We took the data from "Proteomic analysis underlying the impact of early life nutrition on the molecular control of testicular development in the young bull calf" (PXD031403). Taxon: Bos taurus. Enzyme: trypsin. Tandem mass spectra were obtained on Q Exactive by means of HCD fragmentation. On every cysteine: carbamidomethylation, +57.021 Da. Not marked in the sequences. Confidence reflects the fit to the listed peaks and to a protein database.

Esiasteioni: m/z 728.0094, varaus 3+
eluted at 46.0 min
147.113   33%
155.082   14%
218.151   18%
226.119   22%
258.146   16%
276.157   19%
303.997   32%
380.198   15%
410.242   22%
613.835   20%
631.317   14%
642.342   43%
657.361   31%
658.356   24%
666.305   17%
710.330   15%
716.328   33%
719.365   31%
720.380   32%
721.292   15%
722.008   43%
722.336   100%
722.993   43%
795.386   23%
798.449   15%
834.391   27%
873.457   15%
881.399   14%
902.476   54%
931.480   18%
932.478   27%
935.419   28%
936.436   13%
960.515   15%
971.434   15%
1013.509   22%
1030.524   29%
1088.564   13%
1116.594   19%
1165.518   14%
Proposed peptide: QLTHLEEMQHTISNDEEK
Estimated confidence: probable, 90%
Modifications: none | Calculated mass: 2181.0008 Da | Precursor error: +2.5 ppm | Intensity explained: 29% | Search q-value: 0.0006 | Measured neutral mass: 2181.006 Da | Order not shown by the fragments: Q1-E7, M8-H10, S13-E16
Ion assignments:
147.113,y1
258.146,y2-H2O
276.157,y2
666.305,y11^2
721.292,y6
722.008,prec-H2O^3
722.336,prec-NH3^3
834.391,y7
935.419,y8